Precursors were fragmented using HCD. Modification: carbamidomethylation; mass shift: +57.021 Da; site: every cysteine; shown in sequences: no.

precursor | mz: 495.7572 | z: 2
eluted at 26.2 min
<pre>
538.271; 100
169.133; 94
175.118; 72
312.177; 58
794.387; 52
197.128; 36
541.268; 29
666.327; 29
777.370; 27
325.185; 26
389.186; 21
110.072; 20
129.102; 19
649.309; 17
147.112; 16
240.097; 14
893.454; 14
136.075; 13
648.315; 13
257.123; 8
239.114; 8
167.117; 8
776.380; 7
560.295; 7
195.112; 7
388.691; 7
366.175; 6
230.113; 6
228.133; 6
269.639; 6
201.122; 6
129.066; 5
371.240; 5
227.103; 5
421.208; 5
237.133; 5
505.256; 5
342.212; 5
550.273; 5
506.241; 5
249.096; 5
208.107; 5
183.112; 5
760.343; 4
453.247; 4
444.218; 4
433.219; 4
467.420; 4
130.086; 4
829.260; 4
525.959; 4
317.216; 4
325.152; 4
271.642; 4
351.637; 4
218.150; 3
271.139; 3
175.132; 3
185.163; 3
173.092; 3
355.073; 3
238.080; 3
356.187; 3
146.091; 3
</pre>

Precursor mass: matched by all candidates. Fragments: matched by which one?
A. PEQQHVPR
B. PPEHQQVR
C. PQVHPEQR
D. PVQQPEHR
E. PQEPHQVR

Candidate D. Matches (b and y ions) = 4 for A, 3 for B, 4 for C, 10 for D and 2 for E.

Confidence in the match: 99%
Labelled peaks: y4 (538.271), a2 (169.133), y1 (175.118), y2 (312.177), y6 (794.387), b2 (197.128), y5 (666.327), b3 (325.185), y6-NH3++ (389.186), immonium H (110.072), y5-NH3 (649.309), y7 (893.454), y5-H2O (648.315), int(QQ) (257.123), y6-H2O (776.380), y6-H2O++ (388.691), int(VQ) (228.133), y4++ (269.639), int(PE) (227.103), b4 (453.247), y5-NH3++ (325.152)